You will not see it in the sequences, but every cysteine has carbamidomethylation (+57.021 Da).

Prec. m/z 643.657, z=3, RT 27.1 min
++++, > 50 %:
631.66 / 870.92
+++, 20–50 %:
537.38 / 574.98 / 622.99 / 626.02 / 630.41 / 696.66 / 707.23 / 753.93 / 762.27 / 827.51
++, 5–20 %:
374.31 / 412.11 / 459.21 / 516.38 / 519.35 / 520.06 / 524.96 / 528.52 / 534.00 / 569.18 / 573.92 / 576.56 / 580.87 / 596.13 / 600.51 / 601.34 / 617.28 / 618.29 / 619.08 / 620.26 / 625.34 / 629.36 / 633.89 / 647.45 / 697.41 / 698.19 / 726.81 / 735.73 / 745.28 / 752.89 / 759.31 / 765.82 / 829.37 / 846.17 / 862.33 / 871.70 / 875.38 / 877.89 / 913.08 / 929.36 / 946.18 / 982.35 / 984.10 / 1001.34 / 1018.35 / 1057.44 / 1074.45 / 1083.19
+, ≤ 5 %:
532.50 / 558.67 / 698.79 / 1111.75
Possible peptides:
#1 TSSFNVFKATSENGGQVR, 99%
Bond coverage: 13 of 17
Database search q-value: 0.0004
Species: Trichococcus patagoniensis
Neutral mass: 1927.949 Da
Order taken from the database: T1-S2, T10-S11, G15-V17
Ions assigned: 870.92: y16^2+, 753.93: y14^2+, 630.41: y6, 537.38: b5, 827.51: y15^2+, 707.23: b13^2+, 516.38: y5, 759.31: y7, 877.89: b17^2+, 1018.35: y10, 573.92: y11^2+, 459.21: y4, 647.45: y12^2+, 982.35: b9, 829.37: y8-NH3, 519.35: b5-H2O

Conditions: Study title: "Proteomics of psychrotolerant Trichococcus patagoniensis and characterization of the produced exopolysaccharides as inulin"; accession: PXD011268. Species: Trichococcus patagoniensis. Experimental condition: strain: DSM 18806T; material: cells; treatment: growth at 0 °C; extract: French press lysate, in-gel tryptic digest; fraction: gel slice b. Digested with trypsin. The instrument was LTQ Orbitrap, and the fragmentation method was CID. Fragments were measured at unit resolution, so match them within 0.5 m/z.